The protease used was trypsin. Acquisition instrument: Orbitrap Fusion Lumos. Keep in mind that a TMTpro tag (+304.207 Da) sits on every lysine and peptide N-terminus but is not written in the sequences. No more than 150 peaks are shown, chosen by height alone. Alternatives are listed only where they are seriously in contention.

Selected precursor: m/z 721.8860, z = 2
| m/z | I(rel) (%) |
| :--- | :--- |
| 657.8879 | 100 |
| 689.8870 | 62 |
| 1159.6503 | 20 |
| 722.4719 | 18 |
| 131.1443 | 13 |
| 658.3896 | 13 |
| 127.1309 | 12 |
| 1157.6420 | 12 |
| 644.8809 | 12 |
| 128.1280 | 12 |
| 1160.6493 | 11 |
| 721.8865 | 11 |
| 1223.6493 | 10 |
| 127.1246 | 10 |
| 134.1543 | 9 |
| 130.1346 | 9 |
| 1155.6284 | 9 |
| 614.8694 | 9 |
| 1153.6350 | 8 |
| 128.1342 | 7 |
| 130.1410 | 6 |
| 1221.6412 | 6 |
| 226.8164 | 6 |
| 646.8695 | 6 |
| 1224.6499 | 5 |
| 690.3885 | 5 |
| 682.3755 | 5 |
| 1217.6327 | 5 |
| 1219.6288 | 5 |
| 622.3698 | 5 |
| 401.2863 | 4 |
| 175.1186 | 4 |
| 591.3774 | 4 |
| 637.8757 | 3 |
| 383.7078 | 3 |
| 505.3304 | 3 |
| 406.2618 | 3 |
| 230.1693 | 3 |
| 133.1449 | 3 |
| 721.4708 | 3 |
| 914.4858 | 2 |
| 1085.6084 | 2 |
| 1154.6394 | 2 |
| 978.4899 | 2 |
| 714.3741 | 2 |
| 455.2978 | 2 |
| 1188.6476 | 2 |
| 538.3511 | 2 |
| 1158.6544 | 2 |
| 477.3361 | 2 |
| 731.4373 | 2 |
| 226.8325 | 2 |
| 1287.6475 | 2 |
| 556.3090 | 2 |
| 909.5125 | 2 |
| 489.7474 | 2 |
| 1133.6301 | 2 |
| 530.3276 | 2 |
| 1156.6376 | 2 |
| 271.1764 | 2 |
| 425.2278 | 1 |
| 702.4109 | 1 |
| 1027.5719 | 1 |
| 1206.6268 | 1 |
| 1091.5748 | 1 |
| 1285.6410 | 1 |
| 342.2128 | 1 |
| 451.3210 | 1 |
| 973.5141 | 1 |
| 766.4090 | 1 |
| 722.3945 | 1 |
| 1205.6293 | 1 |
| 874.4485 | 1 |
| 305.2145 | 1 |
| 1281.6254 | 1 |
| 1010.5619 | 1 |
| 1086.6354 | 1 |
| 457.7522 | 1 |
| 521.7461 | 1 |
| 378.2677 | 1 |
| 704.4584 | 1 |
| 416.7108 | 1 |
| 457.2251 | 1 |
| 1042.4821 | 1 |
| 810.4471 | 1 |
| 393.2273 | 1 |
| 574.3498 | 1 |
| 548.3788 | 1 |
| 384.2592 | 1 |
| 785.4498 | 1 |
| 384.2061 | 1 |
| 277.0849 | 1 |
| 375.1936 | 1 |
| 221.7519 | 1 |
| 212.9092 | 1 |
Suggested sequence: TVNM(+15.99)M(+15.99)ELIR (90%)
Mass error: -1.3 ppm | Residues the ladder does not order: N3-M4
Peak identities:
m/z 127.1246: reporter
m/z 127.1309: reporter
m/z 128.1280: reporter
m/z 128.1342: reporter
m/z 130.1346: reporter
m/z 130.1410: reporter
m/z 131.1443: reporter
m/z 133.1449: reporter
m/z 134.1543: reporter
m/z 175.1186: y1+
m/z 271.1764: y2-NH3+
m/z 305.2145: intact tag
m/z 378.2677: a1+
m/z 384.2592: y3-NH3+
m/z 401.2863: y3+
m/z 406.2618: b1+
m/z 477.3361: a2+
m/z 505.3304: b2+
m/z 530.3276: y4+
m/z 591.3774: a3+
m/z 689.8870: precursor-CH4SO++
m/z 690.3885: precursor-CH4SO++ iso1
m/z 702.4109: b4-CH4SO+
m/z 721.8865: precursor++
m/z 722.3945: precursor++ iso1
m/z 766.4090: b4+
m/z 874.4485: y7-CH4SO+
m/z 973.5141: y8-CH4SO+
m/z 978.4899: b6-CH4SO+
m/z 1042.4821: b6+
m/z 1091.5748: b7-CH4SO+